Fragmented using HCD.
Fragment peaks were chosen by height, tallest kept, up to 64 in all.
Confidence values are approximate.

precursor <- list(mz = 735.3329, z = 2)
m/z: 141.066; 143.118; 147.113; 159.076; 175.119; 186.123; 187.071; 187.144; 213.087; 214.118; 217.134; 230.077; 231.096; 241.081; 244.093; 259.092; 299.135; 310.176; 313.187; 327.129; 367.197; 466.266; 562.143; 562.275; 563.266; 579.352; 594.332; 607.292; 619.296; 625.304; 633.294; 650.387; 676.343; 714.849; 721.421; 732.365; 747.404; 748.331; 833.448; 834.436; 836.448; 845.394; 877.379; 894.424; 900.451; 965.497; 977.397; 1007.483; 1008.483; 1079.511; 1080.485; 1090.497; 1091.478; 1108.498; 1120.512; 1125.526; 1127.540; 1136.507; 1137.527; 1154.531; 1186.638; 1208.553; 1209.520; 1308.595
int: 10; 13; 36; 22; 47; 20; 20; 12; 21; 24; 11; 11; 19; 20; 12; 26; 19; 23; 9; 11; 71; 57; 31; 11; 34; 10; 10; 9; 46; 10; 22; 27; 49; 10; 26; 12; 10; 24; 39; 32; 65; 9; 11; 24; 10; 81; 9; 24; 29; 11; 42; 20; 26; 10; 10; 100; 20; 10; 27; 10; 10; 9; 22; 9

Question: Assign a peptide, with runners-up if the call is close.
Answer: ADGTC(cam)Q(deam)DAAIVGYK - confident, 99%

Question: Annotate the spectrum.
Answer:
- y1, 147.113
- a2, 159.076
- b2, 187.071
- b3, 244.093
- y2, 310.176
- b4-H2O, 327.129
- y3, 367.197
- y4, 466.266
- y10++, 563.266
- y5, 579.352
- y12-H2O++, 633.294
- y6, 650.387
- y7, 721.421
- y8, 836.448
- y9, 965.497
- y10-NH3, 1108.498
- y10, 1125.526
- y11-H2O, 1208.553

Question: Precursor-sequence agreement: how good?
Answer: The error is +0.6 ppm, given a calculated m/z of 735.3325.

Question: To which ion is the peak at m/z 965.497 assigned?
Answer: m/z 965.497 corresponds to y9, i.e. the last 9 residues (QDAAIVGYK), charge 1+.